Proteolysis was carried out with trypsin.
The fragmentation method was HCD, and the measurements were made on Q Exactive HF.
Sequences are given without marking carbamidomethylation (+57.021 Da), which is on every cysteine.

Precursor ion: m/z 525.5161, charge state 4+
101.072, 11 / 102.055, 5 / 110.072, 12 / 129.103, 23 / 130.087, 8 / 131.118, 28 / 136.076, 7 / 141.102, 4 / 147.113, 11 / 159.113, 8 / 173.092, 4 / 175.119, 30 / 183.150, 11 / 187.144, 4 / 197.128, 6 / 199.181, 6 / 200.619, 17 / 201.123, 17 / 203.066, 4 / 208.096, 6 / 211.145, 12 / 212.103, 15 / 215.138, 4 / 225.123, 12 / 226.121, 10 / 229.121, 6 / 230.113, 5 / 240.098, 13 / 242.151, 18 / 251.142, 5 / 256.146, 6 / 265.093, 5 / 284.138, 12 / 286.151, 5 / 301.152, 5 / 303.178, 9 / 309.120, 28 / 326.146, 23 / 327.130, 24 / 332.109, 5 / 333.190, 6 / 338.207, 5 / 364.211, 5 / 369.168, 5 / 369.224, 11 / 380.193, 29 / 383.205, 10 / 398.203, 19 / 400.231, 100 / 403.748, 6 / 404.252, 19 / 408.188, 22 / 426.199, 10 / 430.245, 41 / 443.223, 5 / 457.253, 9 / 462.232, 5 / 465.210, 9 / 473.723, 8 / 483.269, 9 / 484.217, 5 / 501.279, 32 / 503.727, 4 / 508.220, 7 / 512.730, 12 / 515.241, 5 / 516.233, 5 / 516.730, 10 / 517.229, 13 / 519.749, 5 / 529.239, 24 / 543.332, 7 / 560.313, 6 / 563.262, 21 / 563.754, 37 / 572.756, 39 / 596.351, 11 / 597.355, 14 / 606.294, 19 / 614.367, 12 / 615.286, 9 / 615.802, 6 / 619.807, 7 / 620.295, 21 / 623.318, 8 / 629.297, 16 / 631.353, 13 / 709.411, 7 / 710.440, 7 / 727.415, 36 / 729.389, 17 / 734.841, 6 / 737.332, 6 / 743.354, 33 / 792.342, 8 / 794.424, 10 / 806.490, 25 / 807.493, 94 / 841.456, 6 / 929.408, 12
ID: KGDAAEGYHQSLIDITPQR
Reliability: high
Formula: C90H143N27O31
Error: -4.3 ppm
Cleavages seen: 12 of 18
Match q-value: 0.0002
Ions assigned: 175.119 (y1+ +R), 303.178 (y2+ +Q), 400.231 (y3+ +P), 200.619 (y3++), 501.279 (y4+ +T), 251.142 (y4++), 614.367 (y5+ +I), 729.389 (y6+ +D), 301.152 (b3+ +KGD), 443.223 (b5+ +AA), 629.297 (b7+ +EG), 929.408 (b9+ +YH), 465.210 (b9++), 529.239 (b10++ +Q), 572.756 (b11++ +S), 743.354 (b14++ +LID), 286.151 (y2-NH3+), 383.205 (y3-NH3+), 483.269 (y4-H2O+), 596.351 (y5-H2O+), 426.199 (b5-NH3+), 563.754 (b11-H2O++), 620.295 (b12-H2O++), 734.841 (b14-NH3++), 101.072 (immonium Q), 102.055 (immonium E), 110.072 (immonium H), 136.076 (immonium Y)